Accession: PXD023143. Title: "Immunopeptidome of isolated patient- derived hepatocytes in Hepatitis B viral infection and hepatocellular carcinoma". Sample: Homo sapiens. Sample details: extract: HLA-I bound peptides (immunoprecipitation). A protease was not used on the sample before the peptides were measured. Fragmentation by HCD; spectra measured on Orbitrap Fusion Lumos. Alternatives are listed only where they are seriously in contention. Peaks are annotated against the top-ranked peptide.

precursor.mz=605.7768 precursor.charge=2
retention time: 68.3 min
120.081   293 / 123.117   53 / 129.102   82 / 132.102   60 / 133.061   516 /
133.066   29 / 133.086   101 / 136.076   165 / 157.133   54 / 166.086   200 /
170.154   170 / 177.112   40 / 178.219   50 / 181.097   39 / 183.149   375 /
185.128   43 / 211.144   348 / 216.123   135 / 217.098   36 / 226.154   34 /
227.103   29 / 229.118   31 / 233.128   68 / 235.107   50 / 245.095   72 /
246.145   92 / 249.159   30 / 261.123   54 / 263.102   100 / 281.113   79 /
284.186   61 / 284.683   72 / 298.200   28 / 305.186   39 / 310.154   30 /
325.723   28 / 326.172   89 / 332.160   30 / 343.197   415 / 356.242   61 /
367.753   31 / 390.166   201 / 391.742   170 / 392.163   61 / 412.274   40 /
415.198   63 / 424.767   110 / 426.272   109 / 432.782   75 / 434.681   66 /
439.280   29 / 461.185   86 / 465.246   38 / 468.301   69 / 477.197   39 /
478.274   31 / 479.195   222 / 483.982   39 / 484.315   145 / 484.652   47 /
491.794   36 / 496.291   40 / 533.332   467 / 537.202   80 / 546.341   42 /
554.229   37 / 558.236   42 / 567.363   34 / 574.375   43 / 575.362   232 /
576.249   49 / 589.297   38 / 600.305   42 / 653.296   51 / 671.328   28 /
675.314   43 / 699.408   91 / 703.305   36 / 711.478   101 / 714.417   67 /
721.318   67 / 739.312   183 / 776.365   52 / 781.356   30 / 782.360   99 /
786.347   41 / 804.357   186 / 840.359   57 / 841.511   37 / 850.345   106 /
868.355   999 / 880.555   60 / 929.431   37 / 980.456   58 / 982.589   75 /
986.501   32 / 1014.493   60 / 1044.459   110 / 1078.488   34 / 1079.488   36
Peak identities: 133.061 (y1 +N), 246.145 (y2 +L), 343.197 (y3 +P), 245.095 (b2 +M(+15.99)P), 392.163 (b3 +F), 479.195 (b4 +S), 576.249 (b5 +P), 739.312 (b6 +Y), 868.355 (b7 +E), 1078.488 (b9 +PL), 229.118 (y2-17), 326.172 (y3-17), 181.097 (b2-64), 415.198 (b4-64), 461.185 (b4-18), 558.236 (b5-18), 675.314 (b6-64), 804.357 (b7-64), 850.345 (b7-18), 1014.493 (b9-64), 217.098 (a2), 840.359 (a7), 332.160 (internal PFS), 390.166 (internal PYE), 477.197 (internal SPYE), 600.305 (internal PYEPL), 721.318 (internal PFSPYE), 120.081 (imm. F), 136.076 (imm. Y), 1079.488 (b9 13C)
Shortlist:
1) M(+15.99)PFSPYEPLN | secure
Modifications: oxidation on M1
Calculated monoisotopic mass: 1209.5376 Da
Mass error: +1.2 ppm
Matched intensity: 44%
Backbone bonds with an ion: 8 of 9
Residues the ladder does not order: M1-P2